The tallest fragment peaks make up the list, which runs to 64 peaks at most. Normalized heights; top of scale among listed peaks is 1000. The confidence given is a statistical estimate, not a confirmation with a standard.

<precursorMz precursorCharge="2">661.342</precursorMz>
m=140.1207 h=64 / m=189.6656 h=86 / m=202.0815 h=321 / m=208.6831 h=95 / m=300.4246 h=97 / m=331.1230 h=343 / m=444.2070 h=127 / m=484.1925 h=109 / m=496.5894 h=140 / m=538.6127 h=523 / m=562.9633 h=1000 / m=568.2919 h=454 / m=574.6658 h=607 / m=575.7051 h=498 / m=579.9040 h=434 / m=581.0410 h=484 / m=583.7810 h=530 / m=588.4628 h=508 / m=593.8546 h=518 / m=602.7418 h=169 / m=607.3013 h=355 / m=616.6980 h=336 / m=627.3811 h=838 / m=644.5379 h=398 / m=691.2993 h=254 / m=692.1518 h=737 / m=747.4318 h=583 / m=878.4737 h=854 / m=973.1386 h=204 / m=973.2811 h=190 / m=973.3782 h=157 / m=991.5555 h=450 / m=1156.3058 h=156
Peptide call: NSEIMSGTLNKK 0.90
Modified residues: none | Elemental formula: C54H96N16O20S | Cleavages seen: 4 of 11 | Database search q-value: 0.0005 | Species: Spironucleus salmonicida | Neutral mass: 1320.669 Da
Assigned peaks: y8 878.4737, y7 747.4318, y9 991.5555, b3 331.1230, b2 202.0815, b4 444.2070

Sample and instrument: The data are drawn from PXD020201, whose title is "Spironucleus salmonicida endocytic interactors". The origin of the sample is Spironucleus salmonicida. Experimental condition: extract: native anti-HA co-immunoprecipitation eluate. The peptides come from proteins digested with trypsin. Measurements were performed with Orbitrap Fusion Lumos as the instrument.